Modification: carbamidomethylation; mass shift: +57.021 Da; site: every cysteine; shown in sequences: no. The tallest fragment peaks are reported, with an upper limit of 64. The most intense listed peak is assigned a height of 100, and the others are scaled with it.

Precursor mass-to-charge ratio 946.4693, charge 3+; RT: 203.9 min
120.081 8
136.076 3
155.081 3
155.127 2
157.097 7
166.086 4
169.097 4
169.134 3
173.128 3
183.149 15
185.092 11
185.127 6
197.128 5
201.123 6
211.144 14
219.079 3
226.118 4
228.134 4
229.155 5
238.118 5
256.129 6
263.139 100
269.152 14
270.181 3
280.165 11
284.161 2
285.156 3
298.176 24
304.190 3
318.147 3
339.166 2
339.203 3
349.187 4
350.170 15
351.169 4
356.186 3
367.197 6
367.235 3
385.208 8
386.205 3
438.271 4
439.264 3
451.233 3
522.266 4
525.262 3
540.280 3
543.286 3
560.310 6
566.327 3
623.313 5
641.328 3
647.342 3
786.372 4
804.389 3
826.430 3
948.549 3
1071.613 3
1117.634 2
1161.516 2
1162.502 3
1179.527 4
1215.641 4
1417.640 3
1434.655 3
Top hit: GGLGPSATYSSNSPASPLSSASLTSPLSPF
Est. probability: 90%
Alternatives: none
Elemental formula: C124H193N31O45
Theoretical neutral mass: 2836.3767 Da
Precursor error: +3.3 ppm
Protein match: Pleckstrin homology domain-containing family A member 6 (PLEKHA6, Q9Y2H5)
Species: Homo sapiens
Neutral mass: 2836.386 Da
Order taken from the database: G1-L3, P5-A7, S10-S13, P14-S16, P17-T24, P26-L27
Fragment matches:
166.086 → y1
263.139 → y2
350.170 → y3
560.310 → y5
647.342 → y6
228.134 → b3
285.156 → b4
540.280 → b7
641.328 → b8
804.389 → b9
1179.527 → b13
1434.655 → b16
451.233 → b6-H2O
522.266 → b7-H2O
623.313 → b8-H2O
786.372 → b9-H2O
1161.516 → b13-H2O
1162.502 → b13-NH3
1417.640 → b16-NH3
155.081 → int. GP
157.097 → int. PS-CO
169.097 → int. PA
173.128 → int. LS-CO
183.149 → int. PL-CO
185.092 → int. PS
201.123 → int. LS
211.144 → int. PL
238.118 → int. PSA-H2O
256.129 → int. PSA
280.165 → int. SPL-H2O
298.176 → int. SPL
385.208 → int. SPLS
120.081 → imm(F)
136.076 → imm(Y)

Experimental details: Taxon: Homo sapiens. Frag. method: HCD.